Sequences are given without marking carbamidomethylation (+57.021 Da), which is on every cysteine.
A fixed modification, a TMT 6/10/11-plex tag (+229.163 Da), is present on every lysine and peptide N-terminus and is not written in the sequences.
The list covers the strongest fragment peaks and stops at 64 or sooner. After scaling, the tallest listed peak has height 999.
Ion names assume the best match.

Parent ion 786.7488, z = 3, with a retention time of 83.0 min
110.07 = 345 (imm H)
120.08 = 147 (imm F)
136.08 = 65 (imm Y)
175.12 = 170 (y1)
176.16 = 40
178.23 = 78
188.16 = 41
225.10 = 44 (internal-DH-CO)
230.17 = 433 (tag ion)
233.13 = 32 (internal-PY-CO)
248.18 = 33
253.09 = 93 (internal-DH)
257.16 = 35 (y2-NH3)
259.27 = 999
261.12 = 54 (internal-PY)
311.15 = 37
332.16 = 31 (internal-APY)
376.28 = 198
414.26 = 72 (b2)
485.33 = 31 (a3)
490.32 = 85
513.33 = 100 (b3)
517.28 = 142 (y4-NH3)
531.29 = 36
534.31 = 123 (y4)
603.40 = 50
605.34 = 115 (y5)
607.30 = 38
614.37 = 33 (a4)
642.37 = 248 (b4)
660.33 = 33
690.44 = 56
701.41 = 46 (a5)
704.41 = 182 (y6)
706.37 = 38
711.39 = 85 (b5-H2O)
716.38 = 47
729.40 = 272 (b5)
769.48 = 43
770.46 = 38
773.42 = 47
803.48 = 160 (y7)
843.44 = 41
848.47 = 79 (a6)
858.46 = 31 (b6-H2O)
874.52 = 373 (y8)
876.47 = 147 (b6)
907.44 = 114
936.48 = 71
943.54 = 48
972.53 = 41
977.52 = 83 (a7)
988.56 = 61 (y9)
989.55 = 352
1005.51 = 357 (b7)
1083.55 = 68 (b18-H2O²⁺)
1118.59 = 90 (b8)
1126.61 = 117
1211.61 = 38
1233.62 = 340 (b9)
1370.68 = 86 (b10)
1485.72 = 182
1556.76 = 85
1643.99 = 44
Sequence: PSVESFELDHNAVVAPYVR, very high
Mods: only the fixed ones
Formula: C104[13C]4H165N26[15N]O32
Calculated mass: 2357.2219 Da
Intensity explained: 61%
Backbone bonds with an ion: 15 of 18
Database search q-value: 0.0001
Taxon: Bacillus subtilis
Neutral mass: 2357.225 Da
Residues the ladder does not order: P1-S2, P16-V18

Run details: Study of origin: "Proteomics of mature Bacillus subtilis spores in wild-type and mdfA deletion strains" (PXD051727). The sample comes from Bacillus subtilis PY79. Sample conditions: strain: PY79; material: mature spores; extract: high pH reversed-phase peptide fraction; fraction: 3. The digesting enzyme was trypsin. The instrument in this experiment was Orbitrap Fusion.